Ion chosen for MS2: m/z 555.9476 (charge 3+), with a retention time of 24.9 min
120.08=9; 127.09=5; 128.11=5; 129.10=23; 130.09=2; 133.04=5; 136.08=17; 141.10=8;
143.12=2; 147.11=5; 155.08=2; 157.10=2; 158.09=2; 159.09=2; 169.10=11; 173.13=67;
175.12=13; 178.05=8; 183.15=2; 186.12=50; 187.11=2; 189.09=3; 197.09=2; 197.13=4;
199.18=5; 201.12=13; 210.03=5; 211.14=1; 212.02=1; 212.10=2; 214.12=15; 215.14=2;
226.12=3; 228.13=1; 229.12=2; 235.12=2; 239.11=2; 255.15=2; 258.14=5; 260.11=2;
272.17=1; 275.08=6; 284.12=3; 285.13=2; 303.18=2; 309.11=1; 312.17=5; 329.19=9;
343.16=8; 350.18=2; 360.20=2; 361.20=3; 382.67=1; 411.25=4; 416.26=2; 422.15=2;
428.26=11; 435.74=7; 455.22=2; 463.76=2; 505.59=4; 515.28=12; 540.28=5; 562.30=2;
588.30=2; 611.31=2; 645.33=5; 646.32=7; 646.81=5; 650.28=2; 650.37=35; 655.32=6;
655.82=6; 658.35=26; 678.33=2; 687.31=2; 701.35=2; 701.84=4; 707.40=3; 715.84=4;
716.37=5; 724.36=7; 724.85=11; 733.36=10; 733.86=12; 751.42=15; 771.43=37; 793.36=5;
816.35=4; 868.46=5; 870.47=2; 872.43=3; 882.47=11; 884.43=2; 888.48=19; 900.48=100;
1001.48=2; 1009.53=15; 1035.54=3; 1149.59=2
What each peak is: [(120.08, "Imm-F"), (133.04, "Imm-C(cam)"), (158.09, "y1-NH3"), (173.13, "a2"), (175.12, "y1"), (201.12, "b2"), (258.14, "b3"), (303.18, "y2"), (416.26, "y3"), (422.15, "int. C[Carbamidomethyl]NF"), (435.74, "y7-H2O 2+"), (646.32, "y10-H2O 2+"), (646.81, "y10-NH3 2+"), (650.37, "y5"), (655.32, "y10 2+"), (655.82, "y10 2+ isotope"), (724.36, "y12-H2O 2+"), (724.85, "y12-NH3 2+"), (733.36, "y12 2+"), (733.86, "y12 2+ isotope"), (751.42, "y6"), (870.47, "y7-H2O"), (888.48, "y7"), (1035.54, "y8"), (1149.59, "y9")]
Call: SIGVC[Carbamidomethyl]NFHTPHLQR - high
Chemical formula: C72H112N24O20S
Precursor error: +0.3 ppm
Explained intensity: 33%
Cleavages seen: 11 of 13
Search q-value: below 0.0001
Observed mass: 1664.821 Da
Stretches of unproven order: S1-I2, P10-H11

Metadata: Proteins were cut into peptides with trypsin. Tandem mass spectra were obtained on Q Exactive HF by means of HCD fragmentation.